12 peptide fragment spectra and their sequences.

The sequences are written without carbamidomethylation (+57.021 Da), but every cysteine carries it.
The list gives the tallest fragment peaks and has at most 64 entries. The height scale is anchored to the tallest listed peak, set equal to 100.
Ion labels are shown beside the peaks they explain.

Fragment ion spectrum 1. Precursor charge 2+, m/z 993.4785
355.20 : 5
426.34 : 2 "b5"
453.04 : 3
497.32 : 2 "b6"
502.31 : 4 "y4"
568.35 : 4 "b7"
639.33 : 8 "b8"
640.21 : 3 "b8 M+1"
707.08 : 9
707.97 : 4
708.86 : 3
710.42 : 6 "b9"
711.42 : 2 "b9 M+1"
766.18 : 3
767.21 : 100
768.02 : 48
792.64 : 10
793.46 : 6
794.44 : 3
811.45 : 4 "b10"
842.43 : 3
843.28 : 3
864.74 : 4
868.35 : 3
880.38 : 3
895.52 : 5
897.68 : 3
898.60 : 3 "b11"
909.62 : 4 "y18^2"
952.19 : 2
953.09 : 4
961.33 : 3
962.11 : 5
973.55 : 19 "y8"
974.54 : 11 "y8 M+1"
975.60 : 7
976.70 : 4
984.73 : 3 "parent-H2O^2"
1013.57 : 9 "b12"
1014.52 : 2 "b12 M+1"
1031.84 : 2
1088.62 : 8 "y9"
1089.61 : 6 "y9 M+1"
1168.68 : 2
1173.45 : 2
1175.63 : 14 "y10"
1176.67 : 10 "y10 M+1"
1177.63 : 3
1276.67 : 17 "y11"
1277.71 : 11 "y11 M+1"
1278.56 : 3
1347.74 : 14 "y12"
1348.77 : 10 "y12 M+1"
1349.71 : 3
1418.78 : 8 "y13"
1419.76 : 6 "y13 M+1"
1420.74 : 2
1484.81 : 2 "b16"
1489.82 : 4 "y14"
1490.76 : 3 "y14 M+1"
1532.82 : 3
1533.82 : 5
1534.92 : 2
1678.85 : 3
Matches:
#1 APAADAAAATSDPQM[Oxidation]VEVVR | 99%

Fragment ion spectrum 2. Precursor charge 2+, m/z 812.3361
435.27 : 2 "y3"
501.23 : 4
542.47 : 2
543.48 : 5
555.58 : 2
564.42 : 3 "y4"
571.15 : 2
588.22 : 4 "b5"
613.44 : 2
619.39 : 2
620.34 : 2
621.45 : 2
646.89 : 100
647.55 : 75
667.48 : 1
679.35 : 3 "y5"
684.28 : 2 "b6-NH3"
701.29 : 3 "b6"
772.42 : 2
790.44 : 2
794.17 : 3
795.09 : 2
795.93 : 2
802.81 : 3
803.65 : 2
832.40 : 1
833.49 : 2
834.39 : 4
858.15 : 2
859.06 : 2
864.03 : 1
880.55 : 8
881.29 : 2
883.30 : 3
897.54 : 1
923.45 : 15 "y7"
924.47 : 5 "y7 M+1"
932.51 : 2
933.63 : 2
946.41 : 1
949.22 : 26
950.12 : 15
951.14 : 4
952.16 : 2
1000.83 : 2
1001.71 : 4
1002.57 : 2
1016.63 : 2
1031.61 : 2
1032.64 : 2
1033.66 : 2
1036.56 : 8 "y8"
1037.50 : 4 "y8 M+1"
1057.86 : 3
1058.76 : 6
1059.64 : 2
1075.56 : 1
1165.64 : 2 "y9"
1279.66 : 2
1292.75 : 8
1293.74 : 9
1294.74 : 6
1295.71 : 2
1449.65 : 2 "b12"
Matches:
#1 NDDNEIDEDEFIR | 90%

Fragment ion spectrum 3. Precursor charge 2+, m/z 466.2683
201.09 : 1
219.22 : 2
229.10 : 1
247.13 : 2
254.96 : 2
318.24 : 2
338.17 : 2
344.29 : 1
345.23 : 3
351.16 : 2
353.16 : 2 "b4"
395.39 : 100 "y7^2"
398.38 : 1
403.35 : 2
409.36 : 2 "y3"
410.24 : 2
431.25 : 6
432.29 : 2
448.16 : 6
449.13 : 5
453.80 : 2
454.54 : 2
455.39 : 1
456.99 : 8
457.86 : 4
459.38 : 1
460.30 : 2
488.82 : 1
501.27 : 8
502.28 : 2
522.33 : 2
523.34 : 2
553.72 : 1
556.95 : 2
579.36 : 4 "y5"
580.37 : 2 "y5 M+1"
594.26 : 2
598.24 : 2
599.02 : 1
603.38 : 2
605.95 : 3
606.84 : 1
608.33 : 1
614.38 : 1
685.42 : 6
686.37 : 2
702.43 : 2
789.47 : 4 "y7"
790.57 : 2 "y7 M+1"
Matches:
#1 AAPIGLAYR | 99%

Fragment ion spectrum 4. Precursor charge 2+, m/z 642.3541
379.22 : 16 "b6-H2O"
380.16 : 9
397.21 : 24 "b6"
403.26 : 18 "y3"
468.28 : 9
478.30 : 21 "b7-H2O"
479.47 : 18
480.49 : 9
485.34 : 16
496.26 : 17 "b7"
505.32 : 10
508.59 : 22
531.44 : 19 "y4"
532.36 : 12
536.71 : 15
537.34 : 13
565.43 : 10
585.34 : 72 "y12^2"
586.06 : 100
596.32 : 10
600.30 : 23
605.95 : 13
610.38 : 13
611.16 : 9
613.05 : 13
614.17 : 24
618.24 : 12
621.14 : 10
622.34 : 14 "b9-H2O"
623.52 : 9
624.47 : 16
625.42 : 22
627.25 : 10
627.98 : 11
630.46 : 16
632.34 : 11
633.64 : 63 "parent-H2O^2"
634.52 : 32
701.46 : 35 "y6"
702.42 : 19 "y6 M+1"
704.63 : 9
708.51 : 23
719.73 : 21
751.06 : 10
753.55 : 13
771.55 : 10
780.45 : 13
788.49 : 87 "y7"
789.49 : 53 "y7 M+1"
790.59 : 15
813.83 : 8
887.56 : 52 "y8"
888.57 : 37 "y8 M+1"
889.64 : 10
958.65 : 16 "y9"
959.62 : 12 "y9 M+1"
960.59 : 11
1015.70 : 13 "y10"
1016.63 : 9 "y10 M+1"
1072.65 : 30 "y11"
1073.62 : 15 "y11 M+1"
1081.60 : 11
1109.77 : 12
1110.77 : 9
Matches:
#1 GGPGGAVSGLKVER | 99%

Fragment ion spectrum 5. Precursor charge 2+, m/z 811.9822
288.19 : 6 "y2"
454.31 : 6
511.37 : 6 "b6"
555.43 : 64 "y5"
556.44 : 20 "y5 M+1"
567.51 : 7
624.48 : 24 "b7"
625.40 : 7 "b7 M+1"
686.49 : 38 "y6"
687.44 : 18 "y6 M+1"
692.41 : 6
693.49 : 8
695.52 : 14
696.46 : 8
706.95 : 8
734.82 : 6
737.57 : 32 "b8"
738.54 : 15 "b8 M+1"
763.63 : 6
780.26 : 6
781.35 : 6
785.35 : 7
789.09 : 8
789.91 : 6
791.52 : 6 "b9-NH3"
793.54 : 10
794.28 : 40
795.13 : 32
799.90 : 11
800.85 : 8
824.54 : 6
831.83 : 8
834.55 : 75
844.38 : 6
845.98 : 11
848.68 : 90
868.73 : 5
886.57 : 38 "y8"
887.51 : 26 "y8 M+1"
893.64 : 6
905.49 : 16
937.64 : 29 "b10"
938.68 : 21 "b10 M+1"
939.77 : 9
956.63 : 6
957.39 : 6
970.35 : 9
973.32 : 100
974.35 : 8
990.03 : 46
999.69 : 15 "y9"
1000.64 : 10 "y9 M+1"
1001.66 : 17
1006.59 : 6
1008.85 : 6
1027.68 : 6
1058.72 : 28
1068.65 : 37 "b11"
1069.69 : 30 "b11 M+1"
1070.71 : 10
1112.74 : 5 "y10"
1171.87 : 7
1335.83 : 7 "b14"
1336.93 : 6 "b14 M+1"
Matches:
#1 LAAALALLAEMPAVLR | 90%

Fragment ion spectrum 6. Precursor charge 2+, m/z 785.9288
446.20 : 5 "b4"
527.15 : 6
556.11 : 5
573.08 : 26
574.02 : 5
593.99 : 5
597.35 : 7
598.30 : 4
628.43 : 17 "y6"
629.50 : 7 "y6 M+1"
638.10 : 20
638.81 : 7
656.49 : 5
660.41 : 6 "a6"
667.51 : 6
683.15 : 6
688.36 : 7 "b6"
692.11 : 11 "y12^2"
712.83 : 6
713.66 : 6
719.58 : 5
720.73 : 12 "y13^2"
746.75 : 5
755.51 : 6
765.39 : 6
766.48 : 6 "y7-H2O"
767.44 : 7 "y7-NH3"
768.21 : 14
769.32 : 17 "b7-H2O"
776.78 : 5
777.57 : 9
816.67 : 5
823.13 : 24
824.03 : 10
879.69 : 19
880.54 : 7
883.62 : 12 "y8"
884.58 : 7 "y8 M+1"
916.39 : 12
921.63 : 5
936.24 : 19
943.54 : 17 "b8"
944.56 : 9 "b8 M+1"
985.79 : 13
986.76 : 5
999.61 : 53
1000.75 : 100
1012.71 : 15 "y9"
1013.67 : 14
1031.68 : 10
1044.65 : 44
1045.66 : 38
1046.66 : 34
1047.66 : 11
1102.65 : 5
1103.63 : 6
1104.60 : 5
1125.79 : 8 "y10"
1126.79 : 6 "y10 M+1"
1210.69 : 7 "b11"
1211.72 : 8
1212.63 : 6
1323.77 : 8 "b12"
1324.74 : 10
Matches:
#1 MGQEIEVRPGIITK | 99%

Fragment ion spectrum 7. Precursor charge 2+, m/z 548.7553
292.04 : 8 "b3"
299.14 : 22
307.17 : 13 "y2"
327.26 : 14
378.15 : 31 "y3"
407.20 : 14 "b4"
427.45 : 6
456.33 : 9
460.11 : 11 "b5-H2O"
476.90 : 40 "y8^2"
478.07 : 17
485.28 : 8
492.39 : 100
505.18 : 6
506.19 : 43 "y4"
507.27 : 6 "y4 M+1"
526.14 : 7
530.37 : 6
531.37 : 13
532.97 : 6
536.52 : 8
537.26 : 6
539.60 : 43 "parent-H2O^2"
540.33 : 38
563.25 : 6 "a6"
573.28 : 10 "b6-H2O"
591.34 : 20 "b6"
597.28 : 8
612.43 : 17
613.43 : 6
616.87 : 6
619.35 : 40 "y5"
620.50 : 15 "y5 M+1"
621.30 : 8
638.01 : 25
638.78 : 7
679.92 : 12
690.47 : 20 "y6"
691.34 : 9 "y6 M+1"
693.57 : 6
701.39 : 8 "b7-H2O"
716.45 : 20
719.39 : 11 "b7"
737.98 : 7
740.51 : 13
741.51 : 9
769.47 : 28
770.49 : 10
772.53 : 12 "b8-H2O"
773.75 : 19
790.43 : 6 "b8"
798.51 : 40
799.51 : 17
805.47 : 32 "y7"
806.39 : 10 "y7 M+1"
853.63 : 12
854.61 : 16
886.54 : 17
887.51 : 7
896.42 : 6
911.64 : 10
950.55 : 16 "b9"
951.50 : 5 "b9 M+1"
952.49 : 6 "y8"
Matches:
#1 SGFDALQACK | 99%

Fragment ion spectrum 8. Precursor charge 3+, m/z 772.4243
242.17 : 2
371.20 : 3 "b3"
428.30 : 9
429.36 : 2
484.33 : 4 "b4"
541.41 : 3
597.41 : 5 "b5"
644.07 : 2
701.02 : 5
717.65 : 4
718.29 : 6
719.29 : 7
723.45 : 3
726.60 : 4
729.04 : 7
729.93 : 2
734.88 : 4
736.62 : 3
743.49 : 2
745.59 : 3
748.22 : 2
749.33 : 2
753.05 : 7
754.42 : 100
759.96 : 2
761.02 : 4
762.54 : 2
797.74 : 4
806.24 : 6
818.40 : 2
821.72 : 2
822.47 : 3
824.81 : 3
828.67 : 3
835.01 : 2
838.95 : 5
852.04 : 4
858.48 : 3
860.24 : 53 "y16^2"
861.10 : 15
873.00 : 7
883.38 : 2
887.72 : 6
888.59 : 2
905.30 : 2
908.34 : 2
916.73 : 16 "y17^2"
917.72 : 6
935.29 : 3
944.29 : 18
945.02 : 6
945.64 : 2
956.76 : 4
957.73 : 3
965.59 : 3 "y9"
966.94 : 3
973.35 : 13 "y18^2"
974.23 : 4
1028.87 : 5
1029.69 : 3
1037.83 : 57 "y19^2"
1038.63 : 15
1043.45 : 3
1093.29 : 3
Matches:
#1 IQELLPGILNQMGPDSLVHLK | 90%

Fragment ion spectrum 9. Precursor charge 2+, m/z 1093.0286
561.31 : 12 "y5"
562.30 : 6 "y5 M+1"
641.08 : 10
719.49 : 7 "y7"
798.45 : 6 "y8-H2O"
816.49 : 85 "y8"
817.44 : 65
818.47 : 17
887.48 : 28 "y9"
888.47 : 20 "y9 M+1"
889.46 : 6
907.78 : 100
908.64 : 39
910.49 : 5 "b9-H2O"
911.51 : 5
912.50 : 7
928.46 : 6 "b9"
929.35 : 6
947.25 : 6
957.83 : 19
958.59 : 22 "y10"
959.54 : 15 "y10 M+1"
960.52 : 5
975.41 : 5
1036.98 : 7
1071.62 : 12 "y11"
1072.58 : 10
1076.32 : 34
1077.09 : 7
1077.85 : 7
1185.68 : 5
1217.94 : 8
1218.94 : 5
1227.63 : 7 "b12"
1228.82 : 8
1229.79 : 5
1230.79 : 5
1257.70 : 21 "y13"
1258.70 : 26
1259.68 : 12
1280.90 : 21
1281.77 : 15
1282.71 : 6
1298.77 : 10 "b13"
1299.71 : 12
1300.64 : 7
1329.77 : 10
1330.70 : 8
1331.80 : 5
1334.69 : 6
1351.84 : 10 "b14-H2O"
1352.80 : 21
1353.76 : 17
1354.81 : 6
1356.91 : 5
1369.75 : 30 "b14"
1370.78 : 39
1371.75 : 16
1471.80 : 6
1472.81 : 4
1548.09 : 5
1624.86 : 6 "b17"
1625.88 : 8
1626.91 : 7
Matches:
#1 IGEGQTENVGELAAPSAPTESK | 90%

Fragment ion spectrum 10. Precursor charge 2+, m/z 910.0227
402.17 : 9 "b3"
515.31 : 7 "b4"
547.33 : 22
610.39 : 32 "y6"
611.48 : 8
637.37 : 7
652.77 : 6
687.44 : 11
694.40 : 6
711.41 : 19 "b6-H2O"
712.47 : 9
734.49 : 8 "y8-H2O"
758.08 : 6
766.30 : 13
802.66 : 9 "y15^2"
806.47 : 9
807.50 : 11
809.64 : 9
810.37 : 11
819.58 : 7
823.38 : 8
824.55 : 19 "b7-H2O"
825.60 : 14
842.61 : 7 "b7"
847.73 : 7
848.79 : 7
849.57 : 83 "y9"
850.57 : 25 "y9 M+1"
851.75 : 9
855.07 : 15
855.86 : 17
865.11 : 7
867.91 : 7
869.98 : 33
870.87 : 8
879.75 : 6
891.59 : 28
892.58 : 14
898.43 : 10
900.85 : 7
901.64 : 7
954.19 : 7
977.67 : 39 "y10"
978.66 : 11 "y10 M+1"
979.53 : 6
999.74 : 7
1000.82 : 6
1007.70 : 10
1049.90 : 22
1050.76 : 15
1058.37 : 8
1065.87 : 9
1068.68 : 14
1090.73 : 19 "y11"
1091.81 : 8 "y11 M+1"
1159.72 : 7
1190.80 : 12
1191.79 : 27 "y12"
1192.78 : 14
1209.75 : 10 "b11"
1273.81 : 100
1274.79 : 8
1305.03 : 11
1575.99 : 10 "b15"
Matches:
#1 NTWLLTLKPAAPPTAPK | 99%

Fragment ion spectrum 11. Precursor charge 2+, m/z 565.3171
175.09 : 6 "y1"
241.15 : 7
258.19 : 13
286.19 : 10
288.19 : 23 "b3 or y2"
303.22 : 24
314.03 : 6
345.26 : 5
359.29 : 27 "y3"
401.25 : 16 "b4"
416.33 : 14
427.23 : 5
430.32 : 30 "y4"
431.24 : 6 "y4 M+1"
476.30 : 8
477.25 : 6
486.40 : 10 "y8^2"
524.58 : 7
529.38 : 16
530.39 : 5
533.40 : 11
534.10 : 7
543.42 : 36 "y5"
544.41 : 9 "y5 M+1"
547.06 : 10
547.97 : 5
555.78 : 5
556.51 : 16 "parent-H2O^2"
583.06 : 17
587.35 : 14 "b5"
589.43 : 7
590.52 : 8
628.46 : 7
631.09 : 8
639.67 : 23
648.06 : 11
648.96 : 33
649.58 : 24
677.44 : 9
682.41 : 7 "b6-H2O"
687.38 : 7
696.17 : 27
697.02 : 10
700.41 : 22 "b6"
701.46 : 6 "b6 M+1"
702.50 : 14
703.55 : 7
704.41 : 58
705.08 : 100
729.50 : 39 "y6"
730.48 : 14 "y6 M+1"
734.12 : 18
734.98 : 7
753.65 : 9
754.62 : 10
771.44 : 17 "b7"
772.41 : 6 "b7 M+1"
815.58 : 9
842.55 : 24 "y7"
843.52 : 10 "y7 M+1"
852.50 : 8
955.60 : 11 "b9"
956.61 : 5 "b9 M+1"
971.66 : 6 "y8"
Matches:
#1 SAELWLAAIR | 99%

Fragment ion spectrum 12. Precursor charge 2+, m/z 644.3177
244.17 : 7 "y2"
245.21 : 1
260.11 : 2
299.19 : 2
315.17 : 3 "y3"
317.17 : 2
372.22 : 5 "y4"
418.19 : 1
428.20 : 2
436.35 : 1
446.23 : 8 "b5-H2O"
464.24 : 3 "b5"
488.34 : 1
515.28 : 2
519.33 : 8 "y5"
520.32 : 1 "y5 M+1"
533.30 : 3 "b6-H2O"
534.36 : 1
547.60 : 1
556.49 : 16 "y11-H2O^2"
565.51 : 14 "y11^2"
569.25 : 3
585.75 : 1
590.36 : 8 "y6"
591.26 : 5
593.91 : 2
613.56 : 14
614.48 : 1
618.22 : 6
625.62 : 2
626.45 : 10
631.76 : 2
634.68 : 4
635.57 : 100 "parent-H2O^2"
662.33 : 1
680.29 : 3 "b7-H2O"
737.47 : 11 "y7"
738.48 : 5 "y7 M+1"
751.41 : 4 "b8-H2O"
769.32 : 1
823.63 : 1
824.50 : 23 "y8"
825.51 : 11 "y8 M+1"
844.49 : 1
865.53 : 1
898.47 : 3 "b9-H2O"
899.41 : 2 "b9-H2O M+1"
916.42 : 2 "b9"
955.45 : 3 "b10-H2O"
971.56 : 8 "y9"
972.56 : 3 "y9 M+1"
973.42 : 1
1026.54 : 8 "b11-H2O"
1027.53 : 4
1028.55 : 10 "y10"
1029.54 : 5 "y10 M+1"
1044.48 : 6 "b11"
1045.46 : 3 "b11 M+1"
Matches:
#1 TGTGFSFAFGAPK | 99%

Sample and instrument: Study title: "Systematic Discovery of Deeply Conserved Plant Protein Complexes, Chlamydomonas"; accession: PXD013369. The sample was prepared from Chlamydomonas reinhardtii. Native lysis (liquid N2 grinding, freeze-thaw, NP40 buffer, sonication) or CelLytic PN nuclear extraction; SEC (BioSep-SEC-s4000) or mixed-bed ion exchange (PolyWAX-PolyWAX-PolyCAT); trypsin digestion (SP3 or in solution); C18 desalting; 75 min topspeed CID LC-MS/MS on Orbitrap Fusion or Fusion Lumos. Sample conditions: run type: fraction series; strain: UTEX 2337 (cell wall-less); material: whole cells; extract: nuclear extract (CelLytic PN kit); method: size exclusion fractionation (BioSep-SEC-s4000), Orbitrap Fusion; fraction: 34. enzyme=trypsin. MS2 resolution: low (0.5 m/z tolerance).